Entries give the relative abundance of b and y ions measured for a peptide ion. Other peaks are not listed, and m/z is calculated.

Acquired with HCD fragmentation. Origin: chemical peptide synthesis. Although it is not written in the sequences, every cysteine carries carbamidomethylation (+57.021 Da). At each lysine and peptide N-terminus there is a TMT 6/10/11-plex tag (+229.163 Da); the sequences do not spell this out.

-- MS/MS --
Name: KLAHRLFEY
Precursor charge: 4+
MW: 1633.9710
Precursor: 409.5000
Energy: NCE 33
182.081:0.450 = y1+
294.218:0.120 = b1++
303.541:0.030 = b4+++
350.760:0.130 = b2++
355.575:0.760 = b5+++
386.278:0.230 = b3++
393.269:0.330 = b6+++
442.292:0.640 = b7+++
454.808:0.100 = b4++
485.306:1.000 = b8+++
532.858:0.020 = b5++
589.400:0.010 = b6++
662.935:0.020 = b7++
727.377:0.030 = y5+

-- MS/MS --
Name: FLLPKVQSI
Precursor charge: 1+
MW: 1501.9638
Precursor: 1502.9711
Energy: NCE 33
377.239:0.130 = b1+
490.323:0.320 = b2+
603.407:0.480 = b3+
900.572:1.000 = y6+
1013.656:0.170 = y7+
1057.717:0.240 = b5+
1126.740:0.100 = y8+
1156.786:0.230 = b6+
1284.844:0.150 = b7+
1371.876:0.030 = b8+

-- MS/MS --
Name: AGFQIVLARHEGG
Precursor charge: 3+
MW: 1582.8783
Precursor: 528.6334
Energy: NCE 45
120.081:0.280 = F immonium
133.061:0.030 = y2+
301.207:0.140 = b1+
358.229:0.670 = b2+
370.196:0.010 = y7++
399.162:0.220 = y4+
505.297:0.870 = b3+
555.263:0.060 = y5+
593.369:0.010 = b9++
626.300:0.270 = y6+
633.356:1.000 = b4+
739.385:0.500 = y7+
746.440:0.160 = b5+
838.453:0.260 = y8+
845.508:0.040 = b6+
951.537:0.080 = y9+

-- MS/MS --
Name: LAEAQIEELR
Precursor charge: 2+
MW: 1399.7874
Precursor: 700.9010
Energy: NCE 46
175.119:1.000 = y1+
288.203:0.700 = y2+
343.254:0.540 = b1+
414.291:0.390 = b2+
417.246:0.180 = y3+
543.334:0.950 = b3+
546.288:0.060 = y4+
614.371:0.570 = b4+
659.372:0.060 = y5+
742.430:0.560 = b5+
787.431:0.020 = y6+
855.514:0.070 = b6+
858.468:0.120 = y7+
984.556:0.030 = b7+
987.511:0.030 = y8+
1058.548:0.060 = y9+

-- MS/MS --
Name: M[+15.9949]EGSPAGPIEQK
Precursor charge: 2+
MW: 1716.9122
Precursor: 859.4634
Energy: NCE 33
376.276:0.770 = y1+
377.206:0.350 = b1+
450.771:0.020 = y6++
504.334:0.940 = y2+
506.248:0.370 = b2+
534.816:0.210 = y8++
563.270:0.150 = b3+
578.332:0.050 = y9++
633.377:0.570 = y3+
650.302:0.690 = b4+
671.364:0.020 = y11++
746.461:0.050 = y4+
843.514:0.470 = y5+
875.413:0.200 = b7+
900.535:0.680 = y6+
971.572:0.110 = y7+
1068.625:1.000 = y8+
1085.550:0.070 = b9+
1155.657:0.120 = y9+
1212.679:0.270 = y10+
1214.592:0.080 = b10+
1341.721:0.170 = y11+

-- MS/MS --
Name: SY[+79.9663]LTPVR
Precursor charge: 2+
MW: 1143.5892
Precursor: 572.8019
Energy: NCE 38
175.119:1.000 = y1+
274.187:0.040 = y2+
317.202:0.120 = b1+
371.240:0.450 = y3+
472.288:0.080 = y4+
560.232:0.140 = b2+
585.372:0.060 = y5+
673.316:0.310 = b3+
774.364:0.550 = b4+
828.402:0.070 = y6+
871.416:0.050 = b5+
970.485:0.270 = b6+

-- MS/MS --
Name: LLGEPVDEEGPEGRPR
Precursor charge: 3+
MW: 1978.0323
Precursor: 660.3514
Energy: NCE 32
175.119:0.070 = y1+
214.640:0.010 = y3++
243.151:0.380 = y4++
272.172:0.200 = y2+
343.254:0.180 = b1+
356.198:0.110 = y6++
384.709:0.820 = y7++
428.273:0.010 = y3+
449.230:0.300 = y8++
456.338:0.150 = b2+
485.294:0.080 = y4+
513.360:0.090 = b3+
513.752:0.940 = y9++
571.265:0.090 = y10++
642.402:1.000 = b4+
669.326:0.530 = y12++
711.390:0.090 = y6+
733.847:0.020 = y13++
739.455:0.030 = b5+
762.358:0.140 = y14++
768.411:0.140 = y7+
818.900:0.220 = y15++
838.524:0.140 = b6+
854.441:0.160 = b14++
897.454:0.050 = y8+
902.968:0.090 = b15++
953.551:0.490 = b7+
1026.496:0.050 = y9+
1082.593:0.130 = b8+
1141.523:0.040 = y10+
1211.636:0.180 = b9+
1268.657:0.040 = b10+
1337.644:0.010 = y12+
1494.753:0.060 = b12+

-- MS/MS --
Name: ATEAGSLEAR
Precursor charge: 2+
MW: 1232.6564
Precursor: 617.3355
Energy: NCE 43
175.119:0.680 = y1+
246.156:1.000 = y2+
301.207:0.290 = b1+
375.199:0.030 = y3+
402.255:0.150 = b2+
488.283:0.040 = y4+
531.298:0.350 = b3+
575.315:0.030 = y5+
602.335:0.190 = b4+
632.336:0.080 = y6+
659.356:0.300 = b5+
703.373:0.230 = y7+
746.388:0.510 = b6+
832.416:0.070 = y8+
859.472:0.130 = b7+
933.464:0.110 = y9+
988.515:0.110 = b8+

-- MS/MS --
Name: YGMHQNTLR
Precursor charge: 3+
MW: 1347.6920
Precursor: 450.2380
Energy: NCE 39
175.119:0.394 = y1+
288.203:0.099 = y2+
359.681:0.070 = b4++
384.709:0.056 = y6++
389.251:0.127 = y3+
393.234:0.183 = b1+
423.710:0.085 = b5++
450.255:1.000 = b2+
478.740:0.014 = y8++
480.732:0.042 = b6++
503.294:0.380 = y4+
581.295:0.859 = b3+
631.352:0.408 = y5+
718.354:0.113 = b4+
768.411:0.056 = y6+
956.473:0.014 = y8+